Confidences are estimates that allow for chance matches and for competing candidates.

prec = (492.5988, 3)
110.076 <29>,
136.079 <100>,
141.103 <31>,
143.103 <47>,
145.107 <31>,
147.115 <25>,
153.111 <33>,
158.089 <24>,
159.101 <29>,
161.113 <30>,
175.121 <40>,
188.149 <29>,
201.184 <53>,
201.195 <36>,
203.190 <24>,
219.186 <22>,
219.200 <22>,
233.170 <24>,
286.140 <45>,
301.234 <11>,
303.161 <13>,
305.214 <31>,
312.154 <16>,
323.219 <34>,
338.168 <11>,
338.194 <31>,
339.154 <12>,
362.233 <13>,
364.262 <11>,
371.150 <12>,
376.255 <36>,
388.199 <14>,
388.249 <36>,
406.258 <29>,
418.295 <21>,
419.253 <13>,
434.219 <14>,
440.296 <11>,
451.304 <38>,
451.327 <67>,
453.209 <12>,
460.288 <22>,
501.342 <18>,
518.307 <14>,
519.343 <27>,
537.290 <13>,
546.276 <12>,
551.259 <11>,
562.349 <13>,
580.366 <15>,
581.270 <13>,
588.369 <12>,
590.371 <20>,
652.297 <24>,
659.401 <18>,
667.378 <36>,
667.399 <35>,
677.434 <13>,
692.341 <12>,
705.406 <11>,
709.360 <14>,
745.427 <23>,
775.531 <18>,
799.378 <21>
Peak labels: y1 = 175.121, y3 = 453.209, y4 = 581.270, y5 = 652.297, y6 = 799.378, b1 = 406.258, b2 = 519.343, b3 = 590.371, b2-H2O = 501.342, b4-H2O = 659.401, Imm-Y = 136.079, tag ion = 305.214
Peptide candidates:
* [iTRAQ8plex]-TLASFAQDYR (prob. 90%)
Molecular formula: C59[13C]7H102N17[15N]O20
Share of listed intensity explained: 22%
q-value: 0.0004
Stretches of unproven order: D8-Y9

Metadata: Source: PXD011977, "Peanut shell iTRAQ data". The sample originates from Arachis hypogaea. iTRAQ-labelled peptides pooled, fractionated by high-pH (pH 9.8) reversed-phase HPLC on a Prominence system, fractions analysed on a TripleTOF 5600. Conditions of this sample: run type: fraction series; material: shell; extract: high-pH reversed-phase peptide fraction; itraq channels: mixed treatment conditions. The protease here was trypsin. The spectra were recorded on TripleTOF 5600.